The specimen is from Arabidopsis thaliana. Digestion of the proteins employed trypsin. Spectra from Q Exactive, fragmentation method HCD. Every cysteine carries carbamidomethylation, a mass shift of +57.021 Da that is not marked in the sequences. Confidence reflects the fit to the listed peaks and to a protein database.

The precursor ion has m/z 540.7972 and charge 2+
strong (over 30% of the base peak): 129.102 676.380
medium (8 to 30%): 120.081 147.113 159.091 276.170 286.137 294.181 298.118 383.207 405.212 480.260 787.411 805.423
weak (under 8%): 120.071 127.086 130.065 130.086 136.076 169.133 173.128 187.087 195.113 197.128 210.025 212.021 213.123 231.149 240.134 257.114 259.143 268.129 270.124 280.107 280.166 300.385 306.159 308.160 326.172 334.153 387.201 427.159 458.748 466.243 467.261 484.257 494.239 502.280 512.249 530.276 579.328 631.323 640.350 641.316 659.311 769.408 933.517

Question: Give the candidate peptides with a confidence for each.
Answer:
- FKEPVWFK, 99%

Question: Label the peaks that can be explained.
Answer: 147.113 y1 +K, 294.181 y2 +F, 480.260 y3 +W, 579.328 y4 +V, 676.380 y5 +P, 805.423 y6 +E, 933.517 y7 +K, 467.261 y7++, 276.170 b2 +FK, 405.212 b3 +E, 787.411 b6 +PVW, 129.102 y1-H2O, 130.086 y1-NH3, 259.143 b2-NH3, 387.201 b3-H2O, 484.257 b4-H2O, 769.408 b6-H2O, 169.133 internal PV-CO, 197.128 internal PV, 306.159 internal WF-CO, 308.160 internal EPV-H2O, 326.172 internal EPV, 334.153 internal WF, 383.207 internal PVW, 512.249 internal EPVW, 530.276 internal PVWF, 120.081 imm F, 159.091 imm W

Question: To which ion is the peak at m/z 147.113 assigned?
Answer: The ion y1 gives the peak at m/z 147.113; it corresponds to the last residue (K), charge 1+.

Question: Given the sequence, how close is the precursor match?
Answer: theoretical_mz=540.7975; error=-0.5 ppm.

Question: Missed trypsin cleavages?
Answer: 1, after K2.

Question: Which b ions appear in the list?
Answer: b2, b3 and b6.